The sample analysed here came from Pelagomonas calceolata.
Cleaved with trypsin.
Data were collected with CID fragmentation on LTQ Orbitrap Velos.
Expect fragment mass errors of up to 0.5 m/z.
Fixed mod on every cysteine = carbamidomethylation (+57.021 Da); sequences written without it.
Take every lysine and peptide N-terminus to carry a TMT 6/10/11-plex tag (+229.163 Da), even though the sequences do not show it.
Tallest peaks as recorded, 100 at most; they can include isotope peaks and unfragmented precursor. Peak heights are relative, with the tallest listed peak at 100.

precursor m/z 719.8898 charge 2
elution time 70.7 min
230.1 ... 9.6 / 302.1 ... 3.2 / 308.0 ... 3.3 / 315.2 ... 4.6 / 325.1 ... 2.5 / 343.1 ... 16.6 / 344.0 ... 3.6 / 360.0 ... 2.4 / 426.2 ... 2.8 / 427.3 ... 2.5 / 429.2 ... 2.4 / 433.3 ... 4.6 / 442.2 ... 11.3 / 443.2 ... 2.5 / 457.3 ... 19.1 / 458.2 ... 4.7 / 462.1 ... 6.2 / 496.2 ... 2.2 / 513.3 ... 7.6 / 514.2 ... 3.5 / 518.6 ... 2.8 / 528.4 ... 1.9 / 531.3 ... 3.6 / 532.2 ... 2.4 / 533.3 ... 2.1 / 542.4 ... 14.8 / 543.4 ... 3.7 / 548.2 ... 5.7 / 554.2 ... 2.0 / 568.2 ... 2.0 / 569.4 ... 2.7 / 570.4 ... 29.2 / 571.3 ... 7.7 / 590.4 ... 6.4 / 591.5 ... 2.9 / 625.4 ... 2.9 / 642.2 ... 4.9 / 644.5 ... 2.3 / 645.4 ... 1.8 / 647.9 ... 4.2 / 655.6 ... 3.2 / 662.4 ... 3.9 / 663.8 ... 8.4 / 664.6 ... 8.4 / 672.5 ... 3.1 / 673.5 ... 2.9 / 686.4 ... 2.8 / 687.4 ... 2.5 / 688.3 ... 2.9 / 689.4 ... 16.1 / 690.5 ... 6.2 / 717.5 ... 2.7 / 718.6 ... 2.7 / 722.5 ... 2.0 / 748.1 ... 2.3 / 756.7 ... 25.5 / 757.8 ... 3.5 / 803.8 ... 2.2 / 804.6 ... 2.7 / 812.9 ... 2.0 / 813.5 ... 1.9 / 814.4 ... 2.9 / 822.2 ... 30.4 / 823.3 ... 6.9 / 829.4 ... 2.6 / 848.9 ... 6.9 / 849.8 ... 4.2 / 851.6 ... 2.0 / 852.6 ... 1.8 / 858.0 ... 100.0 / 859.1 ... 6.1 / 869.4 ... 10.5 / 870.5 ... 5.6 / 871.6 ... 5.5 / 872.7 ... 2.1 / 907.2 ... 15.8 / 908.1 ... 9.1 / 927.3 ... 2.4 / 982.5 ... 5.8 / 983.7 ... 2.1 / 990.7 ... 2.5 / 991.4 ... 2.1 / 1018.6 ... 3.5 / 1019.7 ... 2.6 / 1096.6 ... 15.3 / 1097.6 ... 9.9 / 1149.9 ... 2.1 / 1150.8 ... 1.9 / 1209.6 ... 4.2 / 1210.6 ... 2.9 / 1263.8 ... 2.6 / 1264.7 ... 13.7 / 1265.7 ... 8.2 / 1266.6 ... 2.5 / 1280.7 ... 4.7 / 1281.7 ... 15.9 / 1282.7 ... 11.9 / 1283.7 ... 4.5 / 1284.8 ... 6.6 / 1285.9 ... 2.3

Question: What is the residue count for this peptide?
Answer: Residues: 10.

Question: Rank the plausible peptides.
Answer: LNLFPGFMDR (confidence 0.99)

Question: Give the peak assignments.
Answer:
a_1 315.2
b_1 343.1
b_2 457.3
b_2 M+1 458.2
a_3 542.4
y_4 568.2
b_3 570.4
b_3 M+1 571.3
a_4 689.4
b_4 717.5
y_7 869.4
y_7 M+1 870.5
y_8 982.5
a_7 990.7
b_7 1018.6
b_7 M+1 1019.7
y_9 1096.6
y_9 M+1 1097.6
b_9 1264.7
b_9 M+1 1265.7

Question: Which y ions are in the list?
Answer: y4, y7, y8 and y9.

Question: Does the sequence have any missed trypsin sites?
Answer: None were missed.